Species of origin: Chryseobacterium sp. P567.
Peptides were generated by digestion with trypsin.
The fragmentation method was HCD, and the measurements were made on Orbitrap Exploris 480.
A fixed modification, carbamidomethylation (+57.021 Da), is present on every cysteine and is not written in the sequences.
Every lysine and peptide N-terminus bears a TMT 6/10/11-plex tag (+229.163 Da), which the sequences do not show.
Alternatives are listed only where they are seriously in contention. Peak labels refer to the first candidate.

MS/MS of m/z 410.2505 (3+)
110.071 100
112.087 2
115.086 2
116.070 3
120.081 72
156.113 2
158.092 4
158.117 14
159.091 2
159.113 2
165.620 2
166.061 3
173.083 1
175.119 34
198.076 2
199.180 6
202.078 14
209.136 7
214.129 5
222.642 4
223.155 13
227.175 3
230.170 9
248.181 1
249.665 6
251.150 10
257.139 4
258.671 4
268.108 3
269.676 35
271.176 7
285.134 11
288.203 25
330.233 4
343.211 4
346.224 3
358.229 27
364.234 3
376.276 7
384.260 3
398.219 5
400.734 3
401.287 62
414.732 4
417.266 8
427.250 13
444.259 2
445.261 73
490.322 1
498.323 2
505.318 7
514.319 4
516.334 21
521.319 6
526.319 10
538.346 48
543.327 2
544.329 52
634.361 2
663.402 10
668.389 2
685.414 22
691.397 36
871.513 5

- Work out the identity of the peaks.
  110.071,immonium H
112.087,immonium R-NH3
120.081,immonium F
158.092,y1-NH3
175.119,y1
199.180,int(II-CO)
223.155,int(HI-CO)
227.175,int(II)
230.170,cleaved tag
251.150,int(HI)
257.139,int(FH-CO)
269.676,y4++
271.176,y2-NH3
285.134,int(FH)
288.203,y2
330.233,a1
343.211,y5++
358.229,b1
364.234,int(HII)
384.260,y3-NH3
398.219,int(FHI)
401.287,y3
414.732,b5++
417.266,a2
427.250,b2-H2O
445.261,b2
516.334,a3
521.319,y4-NH3
526.319,b3-H2O
538.346,y4
544.329,b3
663.402,a4
668.389,y5-NH3
685.414,y5
691.397,b4
871.513,y7

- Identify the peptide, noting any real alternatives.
  QSVFHIIR
Confidence in the match: 99%